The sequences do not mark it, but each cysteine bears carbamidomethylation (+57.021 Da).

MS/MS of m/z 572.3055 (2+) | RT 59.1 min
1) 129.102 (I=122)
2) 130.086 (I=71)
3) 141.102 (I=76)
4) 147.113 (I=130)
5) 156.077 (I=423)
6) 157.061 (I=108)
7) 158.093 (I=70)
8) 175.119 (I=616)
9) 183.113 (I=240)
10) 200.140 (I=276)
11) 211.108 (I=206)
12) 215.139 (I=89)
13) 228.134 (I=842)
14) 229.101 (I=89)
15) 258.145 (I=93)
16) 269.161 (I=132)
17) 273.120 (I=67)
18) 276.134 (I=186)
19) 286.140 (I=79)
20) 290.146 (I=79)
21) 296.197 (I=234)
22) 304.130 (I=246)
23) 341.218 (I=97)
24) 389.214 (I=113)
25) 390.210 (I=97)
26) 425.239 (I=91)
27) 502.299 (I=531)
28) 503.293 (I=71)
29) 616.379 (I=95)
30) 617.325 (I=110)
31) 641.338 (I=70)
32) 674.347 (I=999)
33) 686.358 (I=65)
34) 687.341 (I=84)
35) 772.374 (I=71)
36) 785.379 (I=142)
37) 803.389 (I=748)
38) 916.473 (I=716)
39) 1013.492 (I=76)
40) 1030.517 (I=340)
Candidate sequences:
1. INLQ[Deamidated]GDIVDR | 0.99
Formula: C48H82N14O18
Calculated mass: 1142.5932 Da
Error: +2.9 ppm
Protein: Alpha-adducin (ADD1, P35611)
Protein positions: 200-209
Observed mass: 1142.596 Da
Matched peaks: 175.119: y(1), 290.146: y(2), 389.214: y(3), 502.299: y(4), 617.325: y(5), 674.347: y(6), 803.389: y(7), 916.473: y(8), 1030.517: y(9), 228.134: b(2), 341.218: b(3), 158.093: y(1)-NH3, 273.120: y(2)-NH3, 785.379: y(7)-H2O, 1013.492: y(9)-NH3, 211.108: b(2)-NH3, 200.140: a(2), 286.140: int(GDI)

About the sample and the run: Sample: Homo sapiens. The protease here was trypsin. These are HCD spectra.